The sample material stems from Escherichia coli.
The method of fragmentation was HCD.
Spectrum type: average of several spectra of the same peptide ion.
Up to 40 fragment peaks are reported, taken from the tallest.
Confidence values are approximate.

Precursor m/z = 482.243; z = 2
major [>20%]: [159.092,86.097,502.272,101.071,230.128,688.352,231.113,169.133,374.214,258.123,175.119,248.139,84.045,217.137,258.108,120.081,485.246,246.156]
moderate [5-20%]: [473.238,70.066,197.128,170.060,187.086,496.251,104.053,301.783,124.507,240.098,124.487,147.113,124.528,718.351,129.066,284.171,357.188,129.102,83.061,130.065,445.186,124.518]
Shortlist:
#1 QFWQQAR, confident, 99%
Modified residues: none; Calculated mass: 962.4722 Da; Cleavages seen: 5 of 6; Protein: Thiol:disulfide interchange protein DsbG (dsbG, P77202); Organism: Escherichia coli
Assigned peaks: 175.12 = y1; 246.16 = y2; 374.21 = y3; 502.27 = y4; 688.35 = y5; 357.19 = y3-NH3; 485.25 = y4-NH3; 258.12 = b2-H2O; 445.19 = b3-NH3; 101.07 = a1; 248.14 = a2; 473.24 = parent-H2O^2+; 84.05 = imm Q-NH3; 120.08 = imm F; 159.09 = imm W